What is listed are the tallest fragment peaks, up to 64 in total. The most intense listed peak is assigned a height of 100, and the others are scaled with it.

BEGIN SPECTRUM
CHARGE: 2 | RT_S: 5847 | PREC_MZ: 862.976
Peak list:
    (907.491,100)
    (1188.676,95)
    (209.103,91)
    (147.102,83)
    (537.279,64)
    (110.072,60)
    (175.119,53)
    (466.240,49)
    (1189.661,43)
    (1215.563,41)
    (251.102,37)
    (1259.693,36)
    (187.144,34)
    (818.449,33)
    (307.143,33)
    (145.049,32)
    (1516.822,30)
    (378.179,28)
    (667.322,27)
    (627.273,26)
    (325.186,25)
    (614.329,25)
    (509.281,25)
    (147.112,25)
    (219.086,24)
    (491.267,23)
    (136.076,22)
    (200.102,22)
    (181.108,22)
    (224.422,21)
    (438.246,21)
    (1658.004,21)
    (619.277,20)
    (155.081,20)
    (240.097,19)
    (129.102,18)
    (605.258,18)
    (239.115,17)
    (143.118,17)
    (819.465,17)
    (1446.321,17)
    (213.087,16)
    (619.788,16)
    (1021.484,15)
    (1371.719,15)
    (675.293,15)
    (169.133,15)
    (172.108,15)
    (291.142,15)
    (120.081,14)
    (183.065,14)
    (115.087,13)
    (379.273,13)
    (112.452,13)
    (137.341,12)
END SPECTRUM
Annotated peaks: 175.12 is y1 | 614.33 is y5 | 907.49 is y8 | 1188.68 is y11 | 1259.69 is y12 | 1516.82 is y15 | 209.10 is b2 | 466.24 is b5 | 537.28 is b6 | 818.45 is b9 | 181.11 is a2 | 438.25 is a5 | 509.28 is a6 | 110.07 is imm H
Match: HASGLAPLAPPVPNEVR - 0.90
Modifications: none; Elemental formula: C77H125N23O22; Monoisotopic mass: 1723.9370 Da; Taxon: Chlamydomonas reinhardtii; Precursor neutral mass: 1723.937 Da

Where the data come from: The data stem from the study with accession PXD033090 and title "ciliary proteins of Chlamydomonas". Species of origin: Chlamydomonas reinhardtii. The peptides result from digestion with trypsin. The instrument in this experiment was Q Exactive HF; ions were fragmented by HCD.